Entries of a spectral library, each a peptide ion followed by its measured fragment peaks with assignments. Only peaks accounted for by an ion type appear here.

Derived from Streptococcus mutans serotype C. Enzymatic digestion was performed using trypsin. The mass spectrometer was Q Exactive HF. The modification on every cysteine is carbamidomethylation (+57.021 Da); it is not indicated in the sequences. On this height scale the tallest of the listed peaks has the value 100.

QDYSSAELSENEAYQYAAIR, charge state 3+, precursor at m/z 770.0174
175.118 31 y1
199.071 6 int(SE-18)
207.112 5 int(AY-28)
216.098 4 a2
217.081 7 int(SE)
226.082 25 b2-18
227.065 6 b2-17
235.109 4 int(AY)
244.092 36 b2
288.202 20 y2
292.128 5 int(YQ)
315.130 5 int(NEA)
331.122 6 int(SEN)
359.240 28 y3
390.131 7 b3-17
407.153 6 b3
430.276 35 y4
477.162 6 b4-17
563.211 5 b5-18
593.340 67 y5
635.233 4 b6-17
704.375 12 y6-17
721.397 58 y6
763.289 23 b7-18
764.278 7 b7-17
781.296 20 b7
876.377 13 b8-18
884.461 100 y7
894.376 4 b8
955.499 73 y8
1084.532 20 y9
1198.591 32 y10
1327.625 5 y11
1414.660 6 y12
Confidence: secure